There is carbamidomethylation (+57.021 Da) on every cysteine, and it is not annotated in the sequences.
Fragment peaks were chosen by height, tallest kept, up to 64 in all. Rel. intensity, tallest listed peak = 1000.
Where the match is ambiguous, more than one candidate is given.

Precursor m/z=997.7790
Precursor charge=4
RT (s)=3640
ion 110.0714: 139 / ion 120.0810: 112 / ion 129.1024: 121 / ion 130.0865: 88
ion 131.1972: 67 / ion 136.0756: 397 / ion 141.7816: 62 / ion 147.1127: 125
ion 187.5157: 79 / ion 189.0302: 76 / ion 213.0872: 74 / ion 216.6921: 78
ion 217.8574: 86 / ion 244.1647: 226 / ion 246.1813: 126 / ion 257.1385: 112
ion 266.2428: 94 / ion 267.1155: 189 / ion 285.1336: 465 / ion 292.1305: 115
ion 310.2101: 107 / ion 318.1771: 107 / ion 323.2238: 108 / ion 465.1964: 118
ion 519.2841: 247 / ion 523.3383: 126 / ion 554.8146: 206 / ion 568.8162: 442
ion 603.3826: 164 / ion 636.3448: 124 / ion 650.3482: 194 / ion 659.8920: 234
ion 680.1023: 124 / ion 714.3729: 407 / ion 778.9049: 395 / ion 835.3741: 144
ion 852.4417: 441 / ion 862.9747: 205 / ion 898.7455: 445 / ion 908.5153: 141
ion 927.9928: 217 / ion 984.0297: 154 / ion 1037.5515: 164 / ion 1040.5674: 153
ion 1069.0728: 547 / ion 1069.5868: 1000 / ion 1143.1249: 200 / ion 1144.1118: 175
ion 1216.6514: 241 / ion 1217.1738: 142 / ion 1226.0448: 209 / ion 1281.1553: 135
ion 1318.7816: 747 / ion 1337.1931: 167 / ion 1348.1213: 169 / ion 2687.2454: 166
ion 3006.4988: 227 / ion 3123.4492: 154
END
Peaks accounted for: y1 (147.1127); y2 (246.1813); y5 (603.3826); y11 (1318.7816); y11(2+) (659.8920); y14(2+) (862.9747); y16(2+) (984.0297); y17(2+) (1040.5674); y18(2+) (1069.0728); b2 (285.1336); b7 (908.5153); b8 (1037.5515); b8(2+) (519.2841); b9(2+) (568.8162); b10(2+) (650.3482); b11(2+) (714.3729); b12(2+) (778.9049); b13(2+) (852.4417); y1-18 (129.1024); y1-17 (130.0865); a2 (257.1385); internal YQ (292.1305); internal PLV (310.2101); imm. H (110.0714); imm. F (120.0810); imm. Y (136.0756)
First choice: HFWKPLVEVYQEFFGLLEENYPETLKFMLIVK with an M+1 precursor
Chance of being right: 90%
Mods: none | Theoretical neutral mass: 3986.0732 Da | Explained intensity: 53% | Species: Homo sapiens | Observed mass: 3987.087 Da (M+1 peak)

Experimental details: The sample was sourced from Homo sapiens. Enzyme: trypsin. Fragmentation type: HCD.